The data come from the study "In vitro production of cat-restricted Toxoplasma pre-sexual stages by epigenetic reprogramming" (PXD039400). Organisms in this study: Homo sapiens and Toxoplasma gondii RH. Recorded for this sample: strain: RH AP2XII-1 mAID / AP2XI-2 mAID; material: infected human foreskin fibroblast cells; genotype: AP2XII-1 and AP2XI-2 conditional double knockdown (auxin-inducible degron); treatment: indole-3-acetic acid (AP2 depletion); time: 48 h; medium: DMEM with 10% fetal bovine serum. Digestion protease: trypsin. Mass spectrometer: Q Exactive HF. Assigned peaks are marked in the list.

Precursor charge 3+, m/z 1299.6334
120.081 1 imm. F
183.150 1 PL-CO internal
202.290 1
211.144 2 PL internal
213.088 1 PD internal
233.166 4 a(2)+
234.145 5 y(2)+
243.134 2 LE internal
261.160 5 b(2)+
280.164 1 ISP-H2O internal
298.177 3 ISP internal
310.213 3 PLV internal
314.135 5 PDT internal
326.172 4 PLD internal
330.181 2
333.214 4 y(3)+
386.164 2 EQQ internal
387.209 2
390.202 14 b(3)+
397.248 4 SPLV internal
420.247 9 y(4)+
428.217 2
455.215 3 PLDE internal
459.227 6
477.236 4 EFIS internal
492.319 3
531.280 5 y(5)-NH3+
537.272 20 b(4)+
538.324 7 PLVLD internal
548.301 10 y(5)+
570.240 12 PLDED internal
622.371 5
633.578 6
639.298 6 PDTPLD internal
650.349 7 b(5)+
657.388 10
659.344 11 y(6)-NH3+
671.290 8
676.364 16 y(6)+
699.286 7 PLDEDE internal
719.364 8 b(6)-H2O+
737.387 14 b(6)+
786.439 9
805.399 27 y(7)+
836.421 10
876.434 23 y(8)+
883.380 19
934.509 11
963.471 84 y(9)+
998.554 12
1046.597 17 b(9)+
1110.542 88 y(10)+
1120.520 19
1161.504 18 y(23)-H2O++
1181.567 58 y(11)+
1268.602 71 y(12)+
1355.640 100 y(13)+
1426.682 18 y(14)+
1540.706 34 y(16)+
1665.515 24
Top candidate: FLEFISPLVLDAPDTPLDEDEGGASSAFSAEQQSVSK (prob. 0.99)
Formula: C172H262N40O63; Monoisotopic mass: 3895.8527 Da; Backbone bonds with an ion: 20 of 36; Source protein: Vacuolar protein sorting-associated protein 35 (BN1205_102760, B6KFQ5); Location: 503-539; Protein's organism: Toxoplasma gondii; Residues the ladder does not order: F1-L2, P7-V9, L10-E21, S36-K37